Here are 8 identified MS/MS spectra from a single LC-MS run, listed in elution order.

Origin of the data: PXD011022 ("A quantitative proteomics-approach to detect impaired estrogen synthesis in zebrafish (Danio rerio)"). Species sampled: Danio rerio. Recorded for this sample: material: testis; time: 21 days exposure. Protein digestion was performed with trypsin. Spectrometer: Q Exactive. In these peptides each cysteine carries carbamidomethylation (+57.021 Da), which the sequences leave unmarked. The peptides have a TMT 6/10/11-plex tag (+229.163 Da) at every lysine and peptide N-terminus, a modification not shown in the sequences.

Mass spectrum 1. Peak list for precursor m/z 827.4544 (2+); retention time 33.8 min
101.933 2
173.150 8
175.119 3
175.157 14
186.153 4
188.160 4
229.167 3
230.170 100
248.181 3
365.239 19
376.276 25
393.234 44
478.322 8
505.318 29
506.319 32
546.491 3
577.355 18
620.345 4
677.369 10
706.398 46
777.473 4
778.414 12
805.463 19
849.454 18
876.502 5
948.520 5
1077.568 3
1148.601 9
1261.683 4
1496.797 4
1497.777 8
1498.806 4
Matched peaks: y1 376.276, y2 505.318, y3 620.345, y4 677.369, y5 778.414, y6 849.454, y7 948.520, y8 1077.568, y9 1148.601, y10 1261.683, b1 393.234, b2 506.319, b3 577.355, b4 706.398, b5 805.463, b6 876.502, a1 365.239, a2 478.322, a5 777.473, intact tag 230.170
Candidate sequences:
1. YLAEVATGDEK - almost certain
Modified residues: only the fixed ones
Chemical formula: C68[13C]8H122N14[15N]2O24
Share of listed intensity explained: 87%
Bonds covered: 10 of 10
From protein: 14-3-3 protein zeta/delta (ywhaz, B8JLJ3)
Protein's organism: Danio rerio

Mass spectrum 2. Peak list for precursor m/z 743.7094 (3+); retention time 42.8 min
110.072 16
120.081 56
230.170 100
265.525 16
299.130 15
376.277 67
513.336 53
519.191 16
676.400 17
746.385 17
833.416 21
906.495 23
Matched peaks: y1 376.277, y2 513.336, y3 676.400, y5 906.495, b4 746.385, b5 833.416, Imm-H 110.072, Imm-F 120.081, intact tag 230.170
Candidate sequences:
1. IWCGSTFGGQTEYHK - highly likely
Modified residues: only the fixed ones
Chemical formula: C95[13C]8H151N23[15N]2O28S
Share of listed intensity explained: 89%
Bonds covered: 6 of 14
From protein: Novel protein (si:ch211-240l19.6, Q5RI59)
Protein's organism: Danio rerio

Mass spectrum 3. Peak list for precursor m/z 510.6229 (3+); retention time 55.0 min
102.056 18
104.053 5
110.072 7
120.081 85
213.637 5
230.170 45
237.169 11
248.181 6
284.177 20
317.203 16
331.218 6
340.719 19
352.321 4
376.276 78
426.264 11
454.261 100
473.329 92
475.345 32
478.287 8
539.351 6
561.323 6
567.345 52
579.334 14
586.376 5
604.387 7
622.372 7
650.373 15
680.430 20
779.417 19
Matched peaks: y1 376.276, y2 475.345, y3 604.387, b1 331.218, b2 478.287, b3 579.334, b4 650.373, b5 779.417, y3-H2O 586.376, b3-H2O 561.323, Imm-E 102.056, Imm-F 120.081, intact tag 230.170
Candidate sequences:
1. TFTAEFEVK - almost certain
Modified residues: only the fixed ones
Chemical formula: C66[13C]8H114N12[15N]2O20
Share of listed intensity explained: 47%
Bonds covered: 8 of 8

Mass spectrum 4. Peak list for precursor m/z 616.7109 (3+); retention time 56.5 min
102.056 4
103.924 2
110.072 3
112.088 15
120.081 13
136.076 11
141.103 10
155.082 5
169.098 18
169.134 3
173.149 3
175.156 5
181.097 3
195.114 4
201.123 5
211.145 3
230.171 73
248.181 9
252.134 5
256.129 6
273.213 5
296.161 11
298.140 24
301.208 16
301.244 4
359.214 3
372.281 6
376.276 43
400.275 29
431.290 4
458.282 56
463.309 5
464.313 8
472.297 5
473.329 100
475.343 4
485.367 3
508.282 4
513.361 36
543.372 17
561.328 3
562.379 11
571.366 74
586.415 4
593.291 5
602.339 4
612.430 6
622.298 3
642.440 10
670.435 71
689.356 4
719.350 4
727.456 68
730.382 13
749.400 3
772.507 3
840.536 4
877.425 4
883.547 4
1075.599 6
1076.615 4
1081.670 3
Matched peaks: y1 376.276, y2 473.329, y3 586.415, y6 883.547, b2 458.282, b3 571.366, b4 670.435, a1 301.244, a3 543.372, a4 642.440, internal PA-CO 141.103, internal PA 169.098, internal PP 195.114, internal IP 211.145, internal PPT 296.161, internal PAE 298.140, internal PPTPAE 593.291, Imm-E 102.056, intact tag 230.171
Candidate sequences:
1. VELVPPTPAEIPK - almost certain
Modified residues: only the fixed ones
Chemical formula: C81[13C]8H148N16[15N]2O23
Share of listed intensity explained: 60%
Bonds covered: 7 of 12
From protein: ATP synthase subunit g (atp5l, Q6P6E0)
Protein's organism: Danio rerio

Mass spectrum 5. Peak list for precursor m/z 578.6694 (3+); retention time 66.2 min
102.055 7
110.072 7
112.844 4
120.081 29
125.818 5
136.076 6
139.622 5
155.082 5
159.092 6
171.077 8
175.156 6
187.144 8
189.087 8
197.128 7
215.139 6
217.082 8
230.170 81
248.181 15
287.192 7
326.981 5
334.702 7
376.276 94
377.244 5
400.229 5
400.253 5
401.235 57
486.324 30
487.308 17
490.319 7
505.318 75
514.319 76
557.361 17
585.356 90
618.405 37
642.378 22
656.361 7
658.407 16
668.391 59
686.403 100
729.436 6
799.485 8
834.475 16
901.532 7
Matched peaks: y1 376.276, y2 505.318, y3 618.405, y5 834.475, b1 287.192, b2 401.235, b3 514.319, b4 585.356, b5 686.403, b6 799.485, y2-H2O 487.308, y4-H2O 729.436, b5-H2O 668.391, a3 486.324, a4 557.361, a5 658.407, internal TS-H2O 171.077, internal TL-CO 187.144, internal TS 189.087, internal TL-H2O 197.128, internal TL 215.139, internal SE 217.082, Imm-E 102.055, intact tag 230.170
Candidate sequences:
1. GNLATLTSELEK - almost certain
Modified residues: only the fixed ones
Chemical formula: C70[13C]8H134N16[15N]2O25
Share of listed intensity explained: 84%
Bonds covered: 10 of 11
From protein: Sarcolemma associated protein b isoform X1 (slmapb, A0A8M2B8Z6)
Protein's organism: Danio rerio

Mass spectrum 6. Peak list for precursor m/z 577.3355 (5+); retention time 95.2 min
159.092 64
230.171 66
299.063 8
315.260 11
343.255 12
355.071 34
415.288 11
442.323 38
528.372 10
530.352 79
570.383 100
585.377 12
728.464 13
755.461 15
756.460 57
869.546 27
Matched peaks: y3 530.352, y5 755.461, y7++ 585.377, b1 343.255, b2 442.323, b3 570.383, b4 756.460, b5 869.546, y2-H2O 415.288, a1 315.260, a4 728.464, internal IGK 528.372, Imm-W 159.092, intact tag 230.171
Candidate sequences:
1. LVQWIVSQCGEAIGKPQPGK - highly likely
Modified residues: only the fixed ones
Chemical formula: C122[13C]12H219N30[15N]3O34S
Share of listed intensity explained: 92%
Bonds covered: 8 of 19
From protein: Transgelin (tagln2, Q6TGT5)
Protein's organism: Danio rerio

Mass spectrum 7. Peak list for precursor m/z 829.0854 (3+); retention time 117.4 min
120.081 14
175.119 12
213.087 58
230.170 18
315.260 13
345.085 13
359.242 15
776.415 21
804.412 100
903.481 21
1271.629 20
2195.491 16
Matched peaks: y1 175.119, y3 359.242, y11 1271.629, b5 804.412, b6 903.481, a1 315.260, a5 776.415, internal PD 213.087, Imm-F 120.081, intact tag 230.170
Candidate sequences:
1. IACTEVPDVSSDFSLFEALR - highly likely
Modified residues: only the fixed ones
Chemical formula: C107[13C]4H174N25[15N]O36S
Share of listed intensity explained: 91%
Bonds covered: 5 of 19
From protein: Pericentriolar material 1 protein isoform X1 (pcm1, A0AC58GAP5)
Protein's organism: Danio rerio

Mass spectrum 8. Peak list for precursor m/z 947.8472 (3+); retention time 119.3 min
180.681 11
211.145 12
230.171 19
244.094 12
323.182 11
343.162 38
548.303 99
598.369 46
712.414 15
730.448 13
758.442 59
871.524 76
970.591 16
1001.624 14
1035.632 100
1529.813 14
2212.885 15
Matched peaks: y5 598.369, y6 712.414, y9 1035.632, y13 1529.813, b3 548.303, b5 758.442, b6 871.524, b7 970.591, a5 730.448, internal PL 211.145, internal QD 244.094, internal VQD 343.162, intact tag 230.171
Candidate sequences:
1. FGNPLLVQDVESYDPILNPVLNR - highly likely
Modified residues: only the fixed ones
Chemical formula: C127[13C]4H206N31[15N]O38
Share of listed intensity explained: 91%
Bonds covered: 8 of 22
From protein: Cytoplasmic dynein 1 heavy chain 1 (dync1h1, Q2LEK1)
Protein's organism: Danio rerio